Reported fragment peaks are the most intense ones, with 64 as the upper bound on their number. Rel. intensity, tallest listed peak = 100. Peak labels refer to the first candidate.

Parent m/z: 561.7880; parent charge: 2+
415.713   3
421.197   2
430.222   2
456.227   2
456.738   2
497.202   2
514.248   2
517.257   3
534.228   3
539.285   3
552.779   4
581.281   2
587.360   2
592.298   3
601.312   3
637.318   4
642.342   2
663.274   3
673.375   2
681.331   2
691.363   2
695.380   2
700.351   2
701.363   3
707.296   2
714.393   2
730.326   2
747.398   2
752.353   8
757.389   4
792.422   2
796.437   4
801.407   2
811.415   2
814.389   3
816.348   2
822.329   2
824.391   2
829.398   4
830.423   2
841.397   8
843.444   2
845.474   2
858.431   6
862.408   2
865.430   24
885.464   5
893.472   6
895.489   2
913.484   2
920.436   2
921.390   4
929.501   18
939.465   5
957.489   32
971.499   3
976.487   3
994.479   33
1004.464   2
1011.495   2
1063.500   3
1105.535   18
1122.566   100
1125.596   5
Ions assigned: {"y5": 637.318, "y6 +D": 752.353, "y7 +L": 865.430, "y8 +E": 994.479, "b5": 642.342, "b6 +D": 757.389, "b7 +T": 858.431, "b8 +V": 957.489, "y8-H2O": 976.487, "b7-NH3": 841.397, "b7-NH3^2+": 421.197, "b8-H2O": 939.465, "a7": 830.423, "a8": 929.501, "precursor-H2O^2+": 552.779, "precursor": 1122.566}
Call: KELDRDTVF, 99%
Molecular formula: C49H79N13O17
Calculated monoisotopic mass: 1121.5717 Da
Intensity explained: 65%
Backbone bonds with an ion: 8 of 8
Organism: Homo sapiens
Measured neutral mass: 1121.561 Da
Residues whose order the peaks leave open: none

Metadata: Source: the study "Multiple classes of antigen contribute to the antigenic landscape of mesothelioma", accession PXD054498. The sample originates from Homo sapiens. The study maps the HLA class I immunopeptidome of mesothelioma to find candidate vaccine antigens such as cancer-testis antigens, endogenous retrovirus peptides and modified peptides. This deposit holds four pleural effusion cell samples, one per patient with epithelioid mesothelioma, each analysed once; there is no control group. Recorded for this sample: material: pleural effusion cells; clinical group: epithelioid malignant pleural mesothelioma; extract: HLA class I peptides (W6/32 immunoprecipitation). No protease step here; the peptides were measured undigested. The peptides were measured on Bruker Daltonics timsTOF series.